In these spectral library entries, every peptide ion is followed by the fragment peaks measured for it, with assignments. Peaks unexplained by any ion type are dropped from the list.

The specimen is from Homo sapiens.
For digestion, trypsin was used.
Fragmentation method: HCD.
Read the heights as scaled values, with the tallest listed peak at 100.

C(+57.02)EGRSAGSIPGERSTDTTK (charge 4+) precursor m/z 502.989
-----
102.055:6 = E immonium
129.102:34 = y1-H2O
130.086:19 = y1-NH3
133.043:12 = a1
147.113:30 = y1
155.081:4 = int PG
248.160:9 = y2
262.085:9 = a2
290.081:5 = b2
349.207:18 = y3
364.515:26 = y10+++
394.160:6 = b8-H2O++
403.166:6 = b8++
497.742:8 = y9++
498.246:10 = y9++ M+1
498.486:14 = parent-H2O++++
498.736:13 = parent-NH3++++
537.264:11 = y10-H2O++
546.269:100 = y10++
573.957:34 = y17+++
616.973:21 = y18+++
674.838:10 = y13++
787.308:9 = b8-H2O
788.298:15 = b8-NH3
805.324:27 = b8
830.875:5 = b16++
918.410:6 = b9
1091.532:5 = y10
-----
Assignment confidence: very high, 99%